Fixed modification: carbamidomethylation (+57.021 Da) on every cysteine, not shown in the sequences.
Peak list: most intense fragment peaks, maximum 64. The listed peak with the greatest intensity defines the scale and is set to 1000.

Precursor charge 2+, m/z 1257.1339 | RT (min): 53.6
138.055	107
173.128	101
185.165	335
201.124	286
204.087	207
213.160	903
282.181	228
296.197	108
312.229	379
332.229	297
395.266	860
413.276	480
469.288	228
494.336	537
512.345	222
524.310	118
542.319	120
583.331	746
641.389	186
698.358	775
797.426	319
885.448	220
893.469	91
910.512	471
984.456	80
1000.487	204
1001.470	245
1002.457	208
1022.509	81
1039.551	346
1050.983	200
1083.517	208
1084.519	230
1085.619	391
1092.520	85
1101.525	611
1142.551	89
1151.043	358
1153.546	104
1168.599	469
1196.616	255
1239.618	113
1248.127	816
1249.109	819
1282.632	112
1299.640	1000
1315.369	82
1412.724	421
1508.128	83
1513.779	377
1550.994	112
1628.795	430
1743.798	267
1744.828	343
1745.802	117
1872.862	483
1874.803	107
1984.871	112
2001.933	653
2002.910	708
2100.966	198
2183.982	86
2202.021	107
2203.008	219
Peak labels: {"332.229": "y3+", "469.288": "y4+", "583.331": "y5+", "698.358": "y6+", "797.426": "y7+", "910.512": "y8+", "1039.551": "y9+", "1168.599": "y10+", "1299.640": "y11+", "1412.724": "y12+", "1513.779": "y13+", "1628.795": "y14+", "1743.798": "y15+", "1872.862": "y16+", "2001.933": "y17+", "1001.470": "y17++", "2100.966": "y18+", "1050.983": "y18++", "2202.021": "y19+", "1151.043": "y20++", "213.160": "b2+", "312.229": "b3+", "413.276": "b4+", "512.345": "b5+", "641.389": "b6+", "885.448": "b8+", "1000.487": "b9+", "1101.525": "b10+", "1984.871": "y17-NH3+", "2183.982": "y19-H2O+", "1092.520": "y19-H2O++", "1142.551": "y20-NH3++", "395.266": "b4-H2O+", "494.336": "b5-H2O+", "1083.517": "b10-H2O+", "1196.616": "b11-H2O+", "185.165": "a2+", "1248.127": "p-H2O++", "173.128": "internal-VT-CO", "201.124": "internal-VT", "1084.519": "b10-H2O+ isotope", "2203.008": "y19+ isotope"}
ID: VLVTVEEDDTIMEELVDNHGKK [confident]
Modified residues: none | Intensity explained: 78% | Protein match: N-acetylneuraminate-9-phosphate synthase (NANS, Q9NR45) | Location: 335-356 | Order not shown by the fragments: V1-L2, G20-K22

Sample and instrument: The sample was obtained from Homo sapiens. Cleaved with trypsin. Fragmented using HCD.